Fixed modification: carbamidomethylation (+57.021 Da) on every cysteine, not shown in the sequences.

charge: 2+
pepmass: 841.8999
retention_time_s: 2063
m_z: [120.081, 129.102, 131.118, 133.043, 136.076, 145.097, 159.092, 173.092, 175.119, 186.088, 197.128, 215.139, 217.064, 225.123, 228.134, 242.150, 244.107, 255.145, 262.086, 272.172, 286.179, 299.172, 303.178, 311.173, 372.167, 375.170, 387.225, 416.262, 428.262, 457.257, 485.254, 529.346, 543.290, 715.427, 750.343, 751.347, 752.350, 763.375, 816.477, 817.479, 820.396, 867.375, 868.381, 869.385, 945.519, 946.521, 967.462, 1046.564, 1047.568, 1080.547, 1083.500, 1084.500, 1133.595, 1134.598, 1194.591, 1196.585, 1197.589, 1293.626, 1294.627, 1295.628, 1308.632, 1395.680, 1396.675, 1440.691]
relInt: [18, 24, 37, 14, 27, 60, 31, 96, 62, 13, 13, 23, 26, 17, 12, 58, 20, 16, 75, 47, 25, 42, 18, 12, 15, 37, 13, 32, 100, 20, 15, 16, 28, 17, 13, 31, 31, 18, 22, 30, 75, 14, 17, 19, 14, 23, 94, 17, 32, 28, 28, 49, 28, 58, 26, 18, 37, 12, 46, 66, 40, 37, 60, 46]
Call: M(ox)NLNNLFGGYN(deam)GVPR, 99%
Mods: oxidation on M1 and deamidation on N11; Elemental formula: C73H111N21O23S; Bonds covered: 11 of 14; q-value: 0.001; Stretches of unproven order: M1-N2, G9-Y10, G12-V13
Labelled peaks: {"428.262": "y4", "967.462": "y9", "262.086": "b2", "820.396": "y8", "175.119": "y1", "272.172": "y2", "1308.632": "y12", "375.170": "b3", "543.290": "y5", "1080.547": "y10", "136.076": "Imm-Y", "1194.591": "y11", "763.375": "y7", "120.081": "Imm-F", "255.145": "y2-NH3", "311.173": "b3-CH4SO"}

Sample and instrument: Enzyme used for proteolysis: trypsin. Peptides were fragmented with HCD and the spectra were recorded on Q Exactive HF.